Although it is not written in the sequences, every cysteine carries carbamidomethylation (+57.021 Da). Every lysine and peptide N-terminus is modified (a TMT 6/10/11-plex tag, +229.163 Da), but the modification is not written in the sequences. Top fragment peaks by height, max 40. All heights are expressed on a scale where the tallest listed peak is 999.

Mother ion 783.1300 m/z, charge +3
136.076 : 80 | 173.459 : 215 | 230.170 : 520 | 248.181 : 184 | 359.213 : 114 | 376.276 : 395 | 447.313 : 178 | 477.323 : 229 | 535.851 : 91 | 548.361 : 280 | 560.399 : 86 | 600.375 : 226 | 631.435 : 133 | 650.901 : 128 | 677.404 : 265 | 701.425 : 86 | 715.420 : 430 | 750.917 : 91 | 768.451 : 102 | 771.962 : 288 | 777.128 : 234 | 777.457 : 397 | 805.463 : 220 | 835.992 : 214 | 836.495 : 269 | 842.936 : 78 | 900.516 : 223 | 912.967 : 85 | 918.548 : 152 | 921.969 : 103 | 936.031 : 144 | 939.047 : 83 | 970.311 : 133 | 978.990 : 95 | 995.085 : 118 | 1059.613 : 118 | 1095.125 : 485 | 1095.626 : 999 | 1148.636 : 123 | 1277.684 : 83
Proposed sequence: EIQKLETELQEATK
Match confidence: 99%
Runners-up: n/a
Mods: only the fixed ones; Chemical formula: C95[13C]12H182N21[15N]3O33; Theoretical neutral mass: 2346.3615 Da; Precursor error: +2.8 ppm; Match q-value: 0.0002; Protein's organism: Homo sapiens; Precursor neutral mass: 2346.368 Da; Order not fixed by the main ion series: I2-L5
Peak identities:
136.076 : 80 unknown | 173.459 : 215 unknown | 230.170 : 520 whole tag | 248.181 : 184 unknown | 359.213 : 114 b1 | 376.276 : 395 y1 | 447.313 : 178 unknown | 477.323 : 229 y2 | 535.851 : 91 b5^2+ | 548.361 : 280 y3 | 560.399 : 86 unknown | 600.375 : 226 b6^2+ | 631.435 : 133 unknown | 650.901 : 128 b7^2+ | 677.404 : 265 y4 | 701.425 : 86 unknown | 715.420 : 430 b8^2+ | 750.917 : 91 unknown | 768.451 : 102 unknown | 771.962 : 288 b9^2+ | 777.128 : 234 precursor-18^3+ | 777.457 : 397 precursor-17^3+ | 805.463 : 220 y5 | 835.992 : 214 b10^2+ | 836.495 : 269 b10^2+ isotope | 842.936 : 78 unknown | 900.516 : 223 b11^2+ | 912.967 : 85 unknown | 918.548 : 152 y6 | 921.969 : 103 unknown | 936.031 : 144 b12^2+ | 939.047 : 83 unknown | 970.311 : 133 unknown | 978.990 : 95 unknown | 995.085 : 118 y13^2+ | 1059.613 : 118 unknown | 1095.125 : 485 unknown | 1095.626 : 999 unknown | 1148.636 : 123 y8 | 1277.684 : 83 y9

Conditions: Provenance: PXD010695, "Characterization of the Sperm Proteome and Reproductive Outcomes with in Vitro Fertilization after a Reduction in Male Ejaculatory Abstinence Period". The analysed material came from Homo sapiens. The sample: material: sperm from semen; clinical group: normal. Proteolysis: trypsin. Acquisition: HCD on Orbitrap Fusion.